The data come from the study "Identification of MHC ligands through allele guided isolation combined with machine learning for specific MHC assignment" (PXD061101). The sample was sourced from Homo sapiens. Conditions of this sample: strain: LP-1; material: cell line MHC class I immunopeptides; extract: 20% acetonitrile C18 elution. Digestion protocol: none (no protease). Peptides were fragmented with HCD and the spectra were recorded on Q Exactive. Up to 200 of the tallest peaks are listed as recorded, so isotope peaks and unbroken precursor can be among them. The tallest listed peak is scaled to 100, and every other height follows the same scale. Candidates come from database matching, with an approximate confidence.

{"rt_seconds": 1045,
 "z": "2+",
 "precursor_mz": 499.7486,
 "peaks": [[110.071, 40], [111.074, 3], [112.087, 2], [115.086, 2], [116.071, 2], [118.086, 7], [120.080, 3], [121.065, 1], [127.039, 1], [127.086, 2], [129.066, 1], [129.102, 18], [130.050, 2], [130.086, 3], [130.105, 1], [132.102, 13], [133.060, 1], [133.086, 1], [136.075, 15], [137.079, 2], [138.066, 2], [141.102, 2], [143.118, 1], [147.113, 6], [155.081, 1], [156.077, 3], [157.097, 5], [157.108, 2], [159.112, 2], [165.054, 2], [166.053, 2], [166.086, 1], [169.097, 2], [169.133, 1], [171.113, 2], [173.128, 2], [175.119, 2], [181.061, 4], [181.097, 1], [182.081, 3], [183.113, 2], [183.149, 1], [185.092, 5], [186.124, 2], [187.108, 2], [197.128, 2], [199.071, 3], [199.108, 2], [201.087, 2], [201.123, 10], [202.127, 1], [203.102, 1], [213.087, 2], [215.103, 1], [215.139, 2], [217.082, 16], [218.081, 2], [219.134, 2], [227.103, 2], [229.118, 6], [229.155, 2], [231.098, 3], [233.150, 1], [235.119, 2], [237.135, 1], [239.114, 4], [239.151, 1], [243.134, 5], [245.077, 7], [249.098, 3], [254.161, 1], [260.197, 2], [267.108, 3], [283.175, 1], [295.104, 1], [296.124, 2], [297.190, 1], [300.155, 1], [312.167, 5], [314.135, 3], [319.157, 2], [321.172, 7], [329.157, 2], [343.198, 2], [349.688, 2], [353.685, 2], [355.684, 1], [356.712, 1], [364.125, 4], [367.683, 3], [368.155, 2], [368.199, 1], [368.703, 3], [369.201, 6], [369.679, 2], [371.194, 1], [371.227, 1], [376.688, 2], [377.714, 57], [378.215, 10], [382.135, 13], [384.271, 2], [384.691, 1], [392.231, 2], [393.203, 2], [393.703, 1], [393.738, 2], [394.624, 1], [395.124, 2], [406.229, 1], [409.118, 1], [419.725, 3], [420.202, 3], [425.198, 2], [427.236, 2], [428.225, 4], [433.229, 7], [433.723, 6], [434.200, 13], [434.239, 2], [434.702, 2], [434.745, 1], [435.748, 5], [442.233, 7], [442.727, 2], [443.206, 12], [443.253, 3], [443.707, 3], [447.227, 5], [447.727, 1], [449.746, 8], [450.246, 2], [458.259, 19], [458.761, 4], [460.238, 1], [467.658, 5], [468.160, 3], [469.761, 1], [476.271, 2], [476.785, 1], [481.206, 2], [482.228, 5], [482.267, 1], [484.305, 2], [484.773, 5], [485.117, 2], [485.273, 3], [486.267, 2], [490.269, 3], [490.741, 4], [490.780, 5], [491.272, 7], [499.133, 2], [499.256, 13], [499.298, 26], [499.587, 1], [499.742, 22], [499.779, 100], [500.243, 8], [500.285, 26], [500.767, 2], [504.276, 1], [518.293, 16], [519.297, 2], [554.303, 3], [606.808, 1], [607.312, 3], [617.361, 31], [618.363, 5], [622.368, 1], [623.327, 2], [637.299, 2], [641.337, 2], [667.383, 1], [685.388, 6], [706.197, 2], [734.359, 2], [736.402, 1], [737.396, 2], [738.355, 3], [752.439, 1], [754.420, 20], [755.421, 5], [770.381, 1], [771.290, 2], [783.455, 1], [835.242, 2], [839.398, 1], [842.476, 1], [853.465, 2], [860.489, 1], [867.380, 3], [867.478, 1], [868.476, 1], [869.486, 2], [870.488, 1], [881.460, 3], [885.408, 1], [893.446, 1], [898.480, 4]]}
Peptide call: DEHVRTEL
Chance of being right: 99%
Formula: C41H67N13O16
Calculated monoisotopic mass: 997.4829 Da
Error: -0.2 ppm
Explained intensity: 38%
Bonds covered: 7 of 7
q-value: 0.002
Organism: Homo sapiens
Precursor neutral mass: 997.483 Da
Order not shown by the fragments: none
Ion assignments: immonium H 110.071 | immonium H iso1 111.074 | immonium R-17 112.087 | y1 132.102 | int. TE-28 203.102 | int. TE-18 213.087 | a2 217.082 | int. TE 231.098 | int. HV 237.135 | int. EH-28 239.114 | y2-18 243.134 | b2 245.077 | int. EH-18 249.098 | int. EH 267.108 | b5^2+ 319.157 | b3-18 364.125 | y6-17^2+ 369.201 | b6^2+ 369.679 | y6^2+ 377.714 | y6^2+ iso1 378.215 | b3 382.135 | b7-18^2+ 425.198 | y7-18^2+ 433.229 | y7-17^2+ 433.723 | b7^2+ 434.200 | b7^2+ iso1 434.702 | y7^2+ 442.233 | b4 481.206 | int. VRTE 486.267 | precursor-18^2+ 490.741 | y4-18 500.285 | y4 518.293 | y4 iso1 519.297 | y5 617.361 | y5 iso1 618.363 | b5 637.299 | y6-17 737.396 | b6 738.355 | y6 754.420 | y6 iso1 755.421